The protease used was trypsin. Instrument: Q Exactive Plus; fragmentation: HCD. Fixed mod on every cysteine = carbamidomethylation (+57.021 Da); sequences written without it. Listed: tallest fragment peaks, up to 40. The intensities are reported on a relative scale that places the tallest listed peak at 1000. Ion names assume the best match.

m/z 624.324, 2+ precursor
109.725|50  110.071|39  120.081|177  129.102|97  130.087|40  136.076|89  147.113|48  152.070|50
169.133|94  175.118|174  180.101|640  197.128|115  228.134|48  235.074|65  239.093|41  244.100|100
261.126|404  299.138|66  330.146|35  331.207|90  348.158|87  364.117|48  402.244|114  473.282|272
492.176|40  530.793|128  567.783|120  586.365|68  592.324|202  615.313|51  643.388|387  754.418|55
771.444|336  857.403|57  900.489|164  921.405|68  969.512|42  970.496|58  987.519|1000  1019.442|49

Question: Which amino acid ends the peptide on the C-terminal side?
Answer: Arginine, symbol R.

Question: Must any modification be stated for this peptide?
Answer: Yes. Present: oxidation on M2.

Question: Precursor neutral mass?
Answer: 1246.633 Da. Working: subtract the proton mass 1.00728 from the m/z, then multiply by 2.

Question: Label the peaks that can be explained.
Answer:
  175.118 y1+ +R
  331.207 y3+ +GV
  402.244 y4+ +A
  473.282 y5+ +A
  586.365 y6+ +I
  643.388 y7+ +G
  771.444 y8+ +Q
  900.489 y9+ +E
  987.519 y10+ +S
  567.783 y11++ +M[Oxidation]
  261.126 b2+ +IM[Oxidation]
  348.158 b3+ +S
  754.418 y8-NH3+
  969.512 y10-H2O+
  970.496 y10-NH3+
  197.128 b2-CH4SO+
  330.146 b3-H2O+
  592.324 p-CH4SO++
  615.313 p-H2O++
  228.134 internal AGV
  235.074 internal M[Oxidation]S
  364.117 internal M[Oxidation]SE
  492.176 internal M[Oxidation]SEQ

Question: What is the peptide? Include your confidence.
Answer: IM[Oxidation]SEQGIAAGVR
Certainty: near certain, 99%

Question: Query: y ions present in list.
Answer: y1, y3, y4, y5, y6, y7, y8, y9, y10 and y11.